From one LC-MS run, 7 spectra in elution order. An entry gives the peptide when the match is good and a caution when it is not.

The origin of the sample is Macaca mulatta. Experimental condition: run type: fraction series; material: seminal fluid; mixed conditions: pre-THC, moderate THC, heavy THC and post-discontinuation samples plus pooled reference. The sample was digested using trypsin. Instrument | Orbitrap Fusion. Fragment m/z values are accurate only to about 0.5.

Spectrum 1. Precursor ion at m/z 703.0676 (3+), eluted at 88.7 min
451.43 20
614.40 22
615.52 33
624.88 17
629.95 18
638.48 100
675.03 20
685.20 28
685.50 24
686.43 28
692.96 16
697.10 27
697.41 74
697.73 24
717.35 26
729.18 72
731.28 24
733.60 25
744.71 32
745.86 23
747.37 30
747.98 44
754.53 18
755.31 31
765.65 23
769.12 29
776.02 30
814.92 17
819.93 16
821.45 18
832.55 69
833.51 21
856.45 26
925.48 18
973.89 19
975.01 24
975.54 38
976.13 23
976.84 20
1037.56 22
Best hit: (tmtpro)-QGLASYLHTFAYK(tmtpro)
Chance of being right: 80%
Peak labels:
y1	451.43
y2	614.40
y3	685.50
y4	832.55
y9^2	717.35
b7	1037.56
b9^2	638.48
b11^2	747.37
p-H2O^3	697.41
y4+i	833.51

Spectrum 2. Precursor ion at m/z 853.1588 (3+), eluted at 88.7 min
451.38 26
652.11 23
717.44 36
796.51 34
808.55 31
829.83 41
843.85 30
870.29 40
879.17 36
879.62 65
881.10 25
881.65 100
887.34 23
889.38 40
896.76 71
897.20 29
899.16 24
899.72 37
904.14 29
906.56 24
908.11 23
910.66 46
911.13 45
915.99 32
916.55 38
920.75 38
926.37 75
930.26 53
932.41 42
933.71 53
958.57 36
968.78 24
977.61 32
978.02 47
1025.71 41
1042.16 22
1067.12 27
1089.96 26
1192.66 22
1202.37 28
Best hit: (tmtpro)-K(tmtpro)WPWQVSLQTEDK(tmtpro)
Chance of being right: 25%
Peak labels:
y1	451.38
y4	796.51
y12^2	911.13
b6^2	717.44
b9^2	881.65
b10^2	932.41
b2-NH3 or y5-H2O	906.56

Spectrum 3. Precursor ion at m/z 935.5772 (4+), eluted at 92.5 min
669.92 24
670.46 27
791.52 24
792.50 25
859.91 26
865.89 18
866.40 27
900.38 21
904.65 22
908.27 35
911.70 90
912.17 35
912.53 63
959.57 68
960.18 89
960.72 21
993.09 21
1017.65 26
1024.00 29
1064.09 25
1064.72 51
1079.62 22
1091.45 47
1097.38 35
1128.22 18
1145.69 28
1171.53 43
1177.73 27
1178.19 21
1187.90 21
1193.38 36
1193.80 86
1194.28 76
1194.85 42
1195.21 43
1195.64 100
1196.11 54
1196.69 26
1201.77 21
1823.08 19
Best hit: (tmtpro)-VTTANILQLQVK(tmtpro)PSANDK(tmtpro)ELLVK(tmtpro)
Chance of being right: 90%
Molecular formula: C144[13C]28H296N34[15N]8O47; Residues whose order the peaks leave open: V1-N5, L9-Q10, V11-K12, P13-D17, K18-L21
Peak labels:
y6^2	669.92
y11^2	911.70
y13^2	1177.73
y15^3	865.89
y16^3	908.27
b5	791.52
b6	904.65
b7	1017.65
b8	1145.69
b12^2	959.57
b17^2	1201.77
b21^3	1064.09
b22^3	1097.38

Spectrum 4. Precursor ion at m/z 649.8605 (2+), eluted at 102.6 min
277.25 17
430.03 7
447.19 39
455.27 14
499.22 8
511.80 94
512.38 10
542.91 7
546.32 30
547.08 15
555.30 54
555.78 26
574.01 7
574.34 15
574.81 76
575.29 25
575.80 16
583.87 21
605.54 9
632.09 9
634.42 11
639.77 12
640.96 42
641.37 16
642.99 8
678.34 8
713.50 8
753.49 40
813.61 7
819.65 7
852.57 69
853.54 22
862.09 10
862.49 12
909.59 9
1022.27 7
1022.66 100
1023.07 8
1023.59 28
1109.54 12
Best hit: no reliable match

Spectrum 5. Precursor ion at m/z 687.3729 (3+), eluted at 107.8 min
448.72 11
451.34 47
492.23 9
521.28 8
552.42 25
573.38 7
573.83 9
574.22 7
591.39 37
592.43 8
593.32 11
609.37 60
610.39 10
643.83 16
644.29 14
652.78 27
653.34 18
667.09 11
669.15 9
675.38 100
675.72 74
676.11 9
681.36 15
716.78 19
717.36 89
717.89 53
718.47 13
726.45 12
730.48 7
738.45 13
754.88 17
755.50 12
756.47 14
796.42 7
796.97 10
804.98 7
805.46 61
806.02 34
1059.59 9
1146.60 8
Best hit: (tmtpro)-FEMFSLSGTFGTK(tmtpro)
Chance of being right: 99%
Molecular formula: C83[13C]14H148N16[15N]4O26S; Residues whose order the peaks leave open: E2-L6, G8-T9
Peak labels:
y1	451.34
y2	552.42
y3	609.37
y4	756.47
y12^2	804.98
b6	1059.59
b7	1146.60
b7^2	573.83
b9^2	652.78
b10^2	726.45
b11^2	754.88
y4-H2O	738.45
b6-H2O^2	521.28
b9-H2O^2	643.83
b10-H2O^2	717.36
p-H2O^3	681.36
y3+i	610.39

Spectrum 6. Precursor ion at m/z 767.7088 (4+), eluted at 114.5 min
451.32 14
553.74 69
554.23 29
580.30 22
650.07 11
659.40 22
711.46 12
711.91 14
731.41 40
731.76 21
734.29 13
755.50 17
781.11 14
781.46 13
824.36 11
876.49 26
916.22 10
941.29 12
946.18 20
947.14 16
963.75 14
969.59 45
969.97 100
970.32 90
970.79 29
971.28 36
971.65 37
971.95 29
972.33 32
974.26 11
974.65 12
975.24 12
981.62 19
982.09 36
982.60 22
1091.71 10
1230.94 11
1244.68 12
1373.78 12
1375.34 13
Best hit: (tmtpro)-DLLDDLK(tmtpro)SELTGK(tmtpro)FEK(tmtpro)
Chance of being right: 80%
Peak labels:
y1	451.32
y2	580.30
y6^2	659.40
y11^3	731.41
b5	876.49
b7^2	711.91
b13^3	781.46
b14^2	1244.68
b6-H2O	971.65
b12-H2O^2	946.18
y9^2 or b14-H2O^3	824.36

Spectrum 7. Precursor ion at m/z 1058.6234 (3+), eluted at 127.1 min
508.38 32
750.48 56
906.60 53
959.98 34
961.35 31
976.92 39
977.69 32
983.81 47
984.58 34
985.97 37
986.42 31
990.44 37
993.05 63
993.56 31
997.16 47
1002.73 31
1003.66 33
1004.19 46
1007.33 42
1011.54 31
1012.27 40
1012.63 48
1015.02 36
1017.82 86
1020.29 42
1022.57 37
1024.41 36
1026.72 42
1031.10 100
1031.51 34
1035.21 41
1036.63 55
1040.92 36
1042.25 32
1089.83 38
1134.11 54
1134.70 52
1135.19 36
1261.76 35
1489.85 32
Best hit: unassigned